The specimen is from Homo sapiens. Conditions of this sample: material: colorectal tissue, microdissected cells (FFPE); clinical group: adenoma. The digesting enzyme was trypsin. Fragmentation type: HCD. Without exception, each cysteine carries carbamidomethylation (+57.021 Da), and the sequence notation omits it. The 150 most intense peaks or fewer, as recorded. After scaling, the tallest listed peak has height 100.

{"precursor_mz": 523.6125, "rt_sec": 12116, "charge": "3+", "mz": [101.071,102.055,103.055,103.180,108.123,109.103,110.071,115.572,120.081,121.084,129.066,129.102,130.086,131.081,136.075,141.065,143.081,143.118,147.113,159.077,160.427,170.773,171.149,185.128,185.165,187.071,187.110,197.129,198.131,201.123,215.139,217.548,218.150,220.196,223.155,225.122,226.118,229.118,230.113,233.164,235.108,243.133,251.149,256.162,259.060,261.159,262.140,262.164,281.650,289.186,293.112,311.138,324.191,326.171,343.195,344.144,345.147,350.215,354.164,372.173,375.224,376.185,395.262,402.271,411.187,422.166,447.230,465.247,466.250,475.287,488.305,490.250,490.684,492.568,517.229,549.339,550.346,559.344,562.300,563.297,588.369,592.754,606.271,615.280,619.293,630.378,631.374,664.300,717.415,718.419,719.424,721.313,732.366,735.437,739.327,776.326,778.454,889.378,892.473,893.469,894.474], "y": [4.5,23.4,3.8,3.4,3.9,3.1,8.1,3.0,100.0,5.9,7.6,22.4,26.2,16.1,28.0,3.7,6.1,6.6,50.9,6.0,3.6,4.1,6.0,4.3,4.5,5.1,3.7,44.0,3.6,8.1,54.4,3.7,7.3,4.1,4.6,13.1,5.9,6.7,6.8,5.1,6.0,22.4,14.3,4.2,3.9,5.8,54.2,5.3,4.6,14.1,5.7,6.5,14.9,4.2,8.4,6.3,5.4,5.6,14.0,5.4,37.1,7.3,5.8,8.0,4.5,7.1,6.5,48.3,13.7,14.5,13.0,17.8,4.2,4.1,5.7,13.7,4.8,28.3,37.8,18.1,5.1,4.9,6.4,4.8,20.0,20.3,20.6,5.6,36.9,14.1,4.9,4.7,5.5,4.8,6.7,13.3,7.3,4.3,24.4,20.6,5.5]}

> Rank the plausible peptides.
ELEYFGLSAAILDK (99%)

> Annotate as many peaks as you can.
{"120.081": "F immonium", "215.139": "a2", "262.140": "y2", "147.113": "y1", "375.224": "y3", "717.415": "y7", "559.344": "y5", "136.075": "Y immonium", "130.086": "y1-NH3", "102.055": "a1", "129.102": "y1-H2O", "243.133": "b2", "630.378": "y6", "131.081": "SA-CO internal", "718.419": "y7 M+1", "354.164": "b3-H2O", "225.122": "b2-H2O", "488.305": "y4", "343.195": "LSAA internal", "201.123": "LS internal", "230.113": "SAA internal", "739.327": "b6", "229.118": "LD internal", "311.138": "YF internal", "143.081": "AA internal", "159.077": "SA internal", "121.084": "F immonium M+1", "517.229": "b4-H2O", "293.112": "EY internal", "664.300": "b5-H2O", "372.173": "b3", "719.424": "y7 M+2", "721.313": "b6-H2O", "185.128": "AI internal", "141.065": "SA-H2O internal"}

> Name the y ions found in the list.
y1, y2, y3, y4, y5, y6 and y7.

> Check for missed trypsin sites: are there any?
No site was missed.

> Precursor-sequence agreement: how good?
Computed m/z 523.6117, giving +1.5 ppm error.